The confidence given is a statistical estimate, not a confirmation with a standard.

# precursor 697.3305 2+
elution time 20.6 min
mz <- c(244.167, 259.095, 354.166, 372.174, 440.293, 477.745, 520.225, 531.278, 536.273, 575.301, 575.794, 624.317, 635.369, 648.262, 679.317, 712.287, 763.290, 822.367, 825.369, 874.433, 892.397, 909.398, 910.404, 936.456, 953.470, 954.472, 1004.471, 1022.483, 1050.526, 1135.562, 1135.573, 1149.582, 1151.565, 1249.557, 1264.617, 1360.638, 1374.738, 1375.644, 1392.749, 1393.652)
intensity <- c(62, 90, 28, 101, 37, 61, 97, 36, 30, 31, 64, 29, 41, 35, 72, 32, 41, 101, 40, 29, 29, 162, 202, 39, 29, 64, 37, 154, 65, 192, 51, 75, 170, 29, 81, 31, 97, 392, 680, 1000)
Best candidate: EELLSC(pam)KEEDK
Probability correct: 0.99
Lower-ranked matches: n/a
Modified residues: propionamide on C6
Formula: C57H96N14O24S
Intensity explained: 45%
Backbone bonds with an ion: 6 of 10
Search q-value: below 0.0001
Organism: Homo sapiens
Fragment matches: b2 at 259.095; b3-H2O at 354.166; b3 at 372.174; y4 at 520.225; y6 at 822.367; b7 at 874.433; y7 at 909.398; y8-H2O at 1004.471; y8 at 1022.483; y9 at 1135.562; y10 at 1264.617; precursor at 1393.652
Likely interfering peptide: KISSDLDGHPVPK [z=2] - y2 at 244.167; b5 at 531.278; b9 at 953.470; b10 at 1050.526; y11 at 1151.565

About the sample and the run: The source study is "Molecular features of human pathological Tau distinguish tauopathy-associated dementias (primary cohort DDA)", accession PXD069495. The sample analysed here came from Homo sapiens. Pathological Tau was isolated from post-mortem brains of people with different tauopathies (Alzheimer disease, familial AD, chronic traumatic encephalopathy, corticobasal degeneration, Pick's disease, progressive supranuclear palsy, dementia with Lewy bodies) and healthy controls to map disease-specific post-translational modifications. This subset holds data-dependent acquisition runs of sarkosyl-insoluble Tau fractions from Alzheimer disease and chronic traumatic encephalopathy cases. The sample was digested using trypsin. MS/MS acquired on timsTOF Pro.